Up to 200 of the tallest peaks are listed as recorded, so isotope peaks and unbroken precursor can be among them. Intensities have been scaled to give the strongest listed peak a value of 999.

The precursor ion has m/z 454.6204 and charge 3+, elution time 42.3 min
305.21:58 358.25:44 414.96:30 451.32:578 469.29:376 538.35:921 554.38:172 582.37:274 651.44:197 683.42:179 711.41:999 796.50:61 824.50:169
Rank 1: ARLQLELSK[+304.2071]
Posterior probability: 99%
Molecular formula: C54[13C]7H109N15[15N]2O17
Monoisotopic mass: 1360.8363 Da
Precursor mass error: +2.3 ppm
Matched intensity: 98%
Bonds covered: 5 of 8
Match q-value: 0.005
From protein: Prelamin-A/C (LMNA, P02545)
Position in protein: 100-108
Taxon: Homo sapiens
Neutral mass: 1360.839 Da
Fragment ions:
* 451.32 = y1+
* 538.35 = y2+
* 651.44 = y3+
* 469.29 = b4+
* 582.37 = b5+
* 711.41 = b6+
* 824.50 = b7+
* 554.38 = a5+
* 683.42 = a6+
* 796.50 = a7+
* 305.21 = whole tag

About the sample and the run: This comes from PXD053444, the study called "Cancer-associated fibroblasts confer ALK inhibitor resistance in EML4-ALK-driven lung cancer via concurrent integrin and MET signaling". Source organism: Homo sapiens. Sample details: run type: fraction series; extract: whole proteome (no phospho-enrichment); tmt channels: vehicle (DMSO) or ALK inhibitor (AL1), monoculture or coculture with fibroblasts, 4 replicates each; fraction: 13. Cleaved with trypsin. Instrument for these spectra: Q Exactive.